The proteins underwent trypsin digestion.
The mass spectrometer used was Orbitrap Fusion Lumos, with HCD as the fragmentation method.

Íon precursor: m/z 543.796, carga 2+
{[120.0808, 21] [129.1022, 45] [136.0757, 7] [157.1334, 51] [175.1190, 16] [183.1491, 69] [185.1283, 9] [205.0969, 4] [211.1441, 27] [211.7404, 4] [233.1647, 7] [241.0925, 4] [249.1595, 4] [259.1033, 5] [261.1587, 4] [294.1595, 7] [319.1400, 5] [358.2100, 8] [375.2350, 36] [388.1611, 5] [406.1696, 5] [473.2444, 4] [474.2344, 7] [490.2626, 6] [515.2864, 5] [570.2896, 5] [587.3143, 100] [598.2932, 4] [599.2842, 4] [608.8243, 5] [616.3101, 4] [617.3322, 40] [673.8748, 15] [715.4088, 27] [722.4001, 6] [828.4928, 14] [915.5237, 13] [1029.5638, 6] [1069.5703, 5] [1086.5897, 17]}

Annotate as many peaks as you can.
y1 (175.1190) | y3 (375.2350) | y4 (490.2626) | y5 (587.3143) | y5^2+ (294.1595) | y6 (715.4088) | y6^2+ (358.2100) | y7 (828.4928) | y8 (915.5237) | y9 (1029.5638) | y9^2+ (515.2864) | b3 (259.1033) | y5-NH3 (570.2896) | b3-H2O (241.0925) | precursor (1086.5897)

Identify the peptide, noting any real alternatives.
GNSLKPDSLR
Certainty: 99%
Next best: none